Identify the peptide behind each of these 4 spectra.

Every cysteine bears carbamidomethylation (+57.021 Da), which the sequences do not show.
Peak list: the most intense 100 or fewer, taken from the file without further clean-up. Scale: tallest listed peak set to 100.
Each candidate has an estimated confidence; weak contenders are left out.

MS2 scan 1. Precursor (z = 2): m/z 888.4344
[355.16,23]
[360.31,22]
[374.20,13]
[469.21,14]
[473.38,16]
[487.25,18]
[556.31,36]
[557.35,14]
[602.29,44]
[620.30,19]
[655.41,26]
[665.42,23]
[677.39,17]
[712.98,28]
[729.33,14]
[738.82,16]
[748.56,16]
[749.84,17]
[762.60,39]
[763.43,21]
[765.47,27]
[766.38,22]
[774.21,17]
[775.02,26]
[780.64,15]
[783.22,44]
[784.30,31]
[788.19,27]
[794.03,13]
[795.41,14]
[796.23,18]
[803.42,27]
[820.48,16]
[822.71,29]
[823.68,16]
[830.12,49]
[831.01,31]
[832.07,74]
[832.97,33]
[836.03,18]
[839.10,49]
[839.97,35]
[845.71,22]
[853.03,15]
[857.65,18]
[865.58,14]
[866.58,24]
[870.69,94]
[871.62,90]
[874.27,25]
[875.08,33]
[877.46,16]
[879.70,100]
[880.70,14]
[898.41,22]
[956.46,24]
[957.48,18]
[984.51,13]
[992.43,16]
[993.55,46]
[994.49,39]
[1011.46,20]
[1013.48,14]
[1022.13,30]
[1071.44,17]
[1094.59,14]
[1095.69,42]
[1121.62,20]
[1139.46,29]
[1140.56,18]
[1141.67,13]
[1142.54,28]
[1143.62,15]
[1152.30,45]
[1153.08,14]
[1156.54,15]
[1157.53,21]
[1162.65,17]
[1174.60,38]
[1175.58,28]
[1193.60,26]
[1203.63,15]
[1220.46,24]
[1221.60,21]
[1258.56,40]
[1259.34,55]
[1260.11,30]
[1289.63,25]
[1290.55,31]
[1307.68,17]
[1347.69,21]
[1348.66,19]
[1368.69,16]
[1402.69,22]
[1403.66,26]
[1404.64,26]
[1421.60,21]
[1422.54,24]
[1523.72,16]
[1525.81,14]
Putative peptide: YSMSDAKDIVEYARK
Chance of being right: 98%
Precursor error: -1.0 ppm
Bonds covered: 7 of 14
Explained peaks: parent-18^2 = 879.70 | y8 = 993.55 | b7 = 783.22 | y6 = 765.47 | b6 = 655.41 | b12 = 1402.69 | b8 = 898.41 | b9 = 1011.46 | y9 = 1121.62 | y11 = 1307.68 | y13 = 1525.81 | b4 = 469.21 | y3 = 374.20

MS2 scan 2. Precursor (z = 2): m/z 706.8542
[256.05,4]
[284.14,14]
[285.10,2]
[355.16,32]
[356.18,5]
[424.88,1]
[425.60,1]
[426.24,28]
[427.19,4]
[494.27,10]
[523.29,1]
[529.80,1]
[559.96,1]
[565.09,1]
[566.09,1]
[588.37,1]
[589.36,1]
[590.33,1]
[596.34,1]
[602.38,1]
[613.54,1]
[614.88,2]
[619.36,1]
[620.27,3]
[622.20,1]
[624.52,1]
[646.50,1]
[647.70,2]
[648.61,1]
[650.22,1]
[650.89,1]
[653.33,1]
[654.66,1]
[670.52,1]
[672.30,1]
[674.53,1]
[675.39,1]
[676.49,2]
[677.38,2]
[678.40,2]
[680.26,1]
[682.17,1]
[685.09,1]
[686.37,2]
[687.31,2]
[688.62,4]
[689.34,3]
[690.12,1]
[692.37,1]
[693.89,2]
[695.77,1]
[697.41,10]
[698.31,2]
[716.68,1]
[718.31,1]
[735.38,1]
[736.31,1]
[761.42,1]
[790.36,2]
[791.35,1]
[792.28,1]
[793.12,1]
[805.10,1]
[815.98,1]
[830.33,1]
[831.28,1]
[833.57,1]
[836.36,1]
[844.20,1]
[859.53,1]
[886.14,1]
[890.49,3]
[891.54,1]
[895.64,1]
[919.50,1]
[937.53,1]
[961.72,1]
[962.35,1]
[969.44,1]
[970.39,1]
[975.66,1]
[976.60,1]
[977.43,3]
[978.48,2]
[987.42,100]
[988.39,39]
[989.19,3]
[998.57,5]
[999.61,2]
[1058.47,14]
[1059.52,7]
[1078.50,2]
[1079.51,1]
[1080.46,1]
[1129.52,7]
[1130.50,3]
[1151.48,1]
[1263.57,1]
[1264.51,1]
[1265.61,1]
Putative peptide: [Acetyl]-AAVAAPPSSDTLDR
Chance of being right: 99%
Precursor error: -0.3 ppm
Bonds covered: 6 of 13
Explained peaks: y9 = 987.42 | y9 13C = 988.39 | b4 = 355.16 | b5 = 426.24 | b3 = 284.14 | y10 = 1058.47 | parent-18^2 = 697.41 | y9^2 = 494.27 | y11 = 1129.52 | y10 13C = 1059.52 | b4 13C = 356.18 | a3 = 256.05 | b5 13C = 427.19 | y11 13C = 1130.50 | b7 = 620.27 | y8 = 890.49 | y12^2 = 614.88 | y8 13C = 891.54

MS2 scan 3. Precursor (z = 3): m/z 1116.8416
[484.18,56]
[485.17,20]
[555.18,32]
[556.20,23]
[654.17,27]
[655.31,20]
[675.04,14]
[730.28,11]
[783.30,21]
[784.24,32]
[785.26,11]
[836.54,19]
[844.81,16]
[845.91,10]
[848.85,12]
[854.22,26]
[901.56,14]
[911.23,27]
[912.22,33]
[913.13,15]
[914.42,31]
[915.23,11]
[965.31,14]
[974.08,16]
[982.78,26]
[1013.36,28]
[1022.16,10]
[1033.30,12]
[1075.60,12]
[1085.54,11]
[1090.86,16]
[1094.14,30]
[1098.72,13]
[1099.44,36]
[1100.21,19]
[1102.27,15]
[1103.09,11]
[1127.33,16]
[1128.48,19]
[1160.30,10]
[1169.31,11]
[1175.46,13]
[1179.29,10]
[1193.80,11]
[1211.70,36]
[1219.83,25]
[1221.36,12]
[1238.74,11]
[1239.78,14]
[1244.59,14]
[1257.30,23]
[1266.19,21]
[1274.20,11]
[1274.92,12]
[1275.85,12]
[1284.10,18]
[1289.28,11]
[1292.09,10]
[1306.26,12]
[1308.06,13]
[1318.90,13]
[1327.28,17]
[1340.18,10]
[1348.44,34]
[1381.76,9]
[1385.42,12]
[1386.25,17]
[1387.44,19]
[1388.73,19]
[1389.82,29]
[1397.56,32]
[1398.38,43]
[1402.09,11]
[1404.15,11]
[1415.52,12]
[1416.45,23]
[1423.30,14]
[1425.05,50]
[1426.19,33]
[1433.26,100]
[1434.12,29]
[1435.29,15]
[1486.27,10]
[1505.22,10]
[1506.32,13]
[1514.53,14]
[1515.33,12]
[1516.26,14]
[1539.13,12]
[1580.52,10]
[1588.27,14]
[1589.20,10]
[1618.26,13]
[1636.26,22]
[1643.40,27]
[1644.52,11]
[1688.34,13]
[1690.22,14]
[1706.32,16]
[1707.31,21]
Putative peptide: EPLEHAANEEGENTNAGAEEEDTGAEVAPIVR
Chance of being right: 99%
Precursor error: +0.1 ppm
Bonds covered: 13 of 31
Explained peaks: b28^2 = 1433.26 | y4 = 484.18 | b26^2 = 1348.44 | b27^2 = 1397.56 | y5 = 555.18 | y18^2 = 914.42 | y6 = 654.17 | y9 = 911.23 | y8 = 854.22 | y7 = 783.30 | y4 13C = 485.17 | y11 = 1127.33 | b10-18 or b21-18^2 = 1102.27 | y14 = 1514.53 | b12 = 1306.26 | y13 = 1385.42 | b12-17 = 1289.28 | y23^2 = 1179.29 | y29^2 = 1505.22 | y20^2 = 1022.16

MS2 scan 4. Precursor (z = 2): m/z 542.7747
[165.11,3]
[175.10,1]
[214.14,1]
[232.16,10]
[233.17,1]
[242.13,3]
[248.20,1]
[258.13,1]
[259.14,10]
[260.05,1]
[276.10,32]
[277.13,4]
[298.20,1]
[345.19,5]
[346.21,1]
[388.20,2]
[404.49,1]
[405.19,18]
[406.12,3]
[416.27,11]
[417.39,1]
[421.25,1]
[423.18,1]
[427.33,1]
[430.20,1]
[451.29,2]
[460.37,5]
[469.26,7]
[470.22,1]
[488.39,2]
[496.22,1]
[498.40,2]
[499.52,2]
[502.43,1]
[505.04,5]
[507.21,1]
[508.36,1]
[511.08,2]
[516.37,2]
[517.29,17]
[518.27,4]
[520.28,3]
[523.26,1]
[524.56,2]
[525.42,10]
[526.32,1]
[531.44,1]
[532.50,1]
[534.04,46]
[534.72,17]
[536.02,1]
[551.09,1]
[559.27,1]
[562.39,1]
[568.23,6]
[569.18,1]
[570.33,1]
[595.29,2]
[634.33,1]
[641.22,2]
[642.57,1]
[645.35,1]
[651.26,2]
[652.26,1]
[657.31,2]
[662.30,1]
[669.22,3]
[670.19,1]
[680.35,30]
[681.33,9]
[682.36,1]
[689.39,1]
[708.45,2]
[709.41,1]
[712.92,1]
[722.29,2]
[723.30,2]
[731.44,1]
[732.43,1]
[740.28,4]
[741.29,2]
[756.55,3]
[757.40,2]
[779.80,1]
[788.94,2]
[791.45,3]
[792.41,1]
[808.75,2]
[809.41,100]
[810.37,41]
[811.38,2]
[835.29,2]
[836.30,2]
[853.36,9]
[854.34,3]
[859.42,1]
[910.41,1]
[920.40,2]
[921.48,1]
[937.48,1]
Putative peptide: FQEYTAIGR
Chance of being right: 99%
Precursor error: -0.1 ppm
Bonds covered: 7 of 8
Explained peaks: y7 = 809.41 | parent-18^2 = 534.04 | y7 13C = 810.37 | b2 = 276.10 | y6 = 680.35 | b3 = 405.19 | parent-17^2 = 534.72 | y5 = 517.29 | y4 = 416.27 | y2 = 232.16 | b2-17 or y5^2 = 259.14 | y6 13C = 681.33 | b7 = 853.36 | y8^2 = 469.26 | b4 = 568.23 | y3 = 345.19 | y5 13C = 518.27 | b6 = 740.28 | b7 13C = 854.34 | b3 13C = 406.12 | y7-18 = 791.45 | b5 = 669.22 | b7-17 = 836.30 | b7-18 = 835.29 | b3-17 = 388.20 | b6 13C = 741.29 | y4 13C = 417.39 | b4 13C = 569.18 | b5 13C = 670.19

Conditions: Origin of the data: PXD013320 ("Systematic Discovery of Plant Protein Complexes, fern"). The sample originates from Ceratopteris richardii. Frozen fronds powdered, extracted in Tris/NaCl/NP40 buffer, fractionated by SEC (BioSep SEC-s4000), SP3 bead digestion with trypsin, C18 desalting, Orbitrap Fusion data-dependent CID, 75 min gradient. Protease for the digest: trypsin. The spectra were recorded on Orbitrap Fusion. Fragment tolerance: 0.5 m/z.